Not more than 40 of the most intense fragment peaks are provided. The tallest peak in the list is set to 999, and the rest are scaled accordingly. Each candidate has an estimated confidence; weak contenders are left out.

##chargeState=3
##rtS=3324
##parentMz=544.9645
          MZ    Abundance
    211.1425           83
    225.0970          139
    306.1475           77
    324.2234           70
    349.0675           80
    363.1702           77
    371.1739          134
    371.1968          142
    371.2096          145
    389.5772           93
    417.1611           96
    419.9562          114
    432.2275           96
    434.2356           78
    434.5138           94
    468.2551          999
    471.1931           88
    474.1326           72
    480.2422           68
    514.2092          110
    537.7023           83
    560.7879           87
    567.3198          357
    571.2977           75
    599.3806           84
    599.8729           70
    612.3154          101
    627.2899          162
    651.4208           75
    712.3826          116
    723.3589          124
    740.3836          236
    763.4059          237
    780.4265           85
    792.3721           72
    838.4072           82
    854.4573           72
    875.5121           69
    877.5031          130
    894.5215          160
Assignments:
* 371.2096 = y3 +SHK
* 468.2551 = y4 +P
* 567.3198 = y5 +V
* 780.4265 = y7 +NV
* 417.1611 = b4
* 514.2092 = b5 +P
* 627.2899 = b6 +L
* 740.3836 = b7 +L
* 763.4059 = y7-NH3
* 875.5121 = y8-H2O
* 599.8729 = y11-H2O++
* 723.3589 = b7-NH3
* 712.3826 = a7
* 211.1425 = internal PL
* 225.0970 = internal SH
* 371.1739 = internal C(cam)PL
Suggested sequence: AGQC(cam)PLLLNVVPSHK
Conf.: almost certain
Modifications: carbamidomethylation on C4
Chemical formula: C72H121N21O20S
Calculated monoisotopic mass: 1631.8817 Da
Explained intensity: 59%

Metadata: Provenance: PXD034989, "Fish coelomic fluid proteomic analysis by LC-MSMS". Proteolysis was carried out with trypsin. Acquisition instrument: timsTOF Pro.